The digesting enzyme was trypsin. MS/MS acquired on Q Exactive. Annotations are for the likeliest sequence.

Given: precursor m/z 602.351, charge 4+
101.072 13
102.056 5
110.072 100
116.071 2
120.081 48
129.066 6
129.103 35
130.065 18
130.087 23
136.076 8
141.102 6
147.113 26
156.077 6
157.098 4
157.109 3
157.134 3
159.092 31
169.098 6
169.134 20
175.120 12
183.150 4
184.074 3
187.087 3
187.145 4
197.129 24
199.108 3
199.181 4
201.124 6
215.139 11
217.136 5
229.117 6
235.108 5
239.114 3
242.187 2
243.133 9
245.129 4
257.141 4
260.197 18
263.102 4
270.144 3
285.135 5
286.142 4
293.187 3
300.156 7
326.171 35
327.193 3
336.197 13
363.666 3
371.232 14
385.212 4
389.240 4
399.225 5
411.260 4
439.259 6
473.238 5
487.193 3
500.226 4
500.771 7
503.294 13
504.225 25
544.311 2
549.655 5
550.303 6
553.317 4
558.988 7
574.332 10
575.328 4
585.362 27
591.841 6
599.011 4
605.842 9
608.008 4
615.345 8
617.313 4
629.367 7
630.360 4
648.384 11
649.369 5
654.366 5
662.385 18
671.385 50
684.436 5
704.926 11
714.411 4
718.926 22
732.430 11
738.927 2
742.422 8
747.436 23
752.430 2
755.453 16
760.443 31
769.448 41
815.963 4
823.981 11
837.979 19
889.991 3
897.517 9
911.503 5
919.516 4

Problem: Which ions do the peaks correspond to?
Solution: 147.113 = y1 | 260.197 = y2 | 389.240 = y3 | 585.362 = y5 | 293.187 = y5^2 | 732.430 = y6 | 504.225 = b4 | 617.313 = b5 | 500.771 = b8^2 | 605.842 = b10^2 | 662.385 = b11^2 | 718.926 = b12^2 | 769.448 = b13^2 | 837.979 = b14^2 | 558.988 = b14^3 | 911.503 = b15^2 | 608.008 = b15^3 | 129.103 = y1-18 | 130.087 = y1-17 | 242.187 = y2-18 | 371.232 = y3-18 | 487.193 = b4-17 | 300.156 = b5-18^2 | 760.443 = b13-18^2 | 169.134 = int(PV-28) | 187.145 = int(LT-28) | 197.129 = int(PV) | 201.124 = int(DI-28) | 215.139 = int(LT) | 217.136 = int(FP-28) | 229.117 = int(DI) | 239.114 = int(TH) | 243.133 = int(EI) | 245.129 = int(FP) | 257.141 = int(HF-28) | 285.135 = int(HF) | 326.171 = int(PVE) | 439.259 = int(PVEI) | 473.238 = int(FPVE) | 102.056 = E immonium | 110.072 = H immonium | 120.081 = F immonium

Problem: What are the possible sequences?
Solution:
  RMTDIINRPILLTHFPVEIK (prob. 0.99)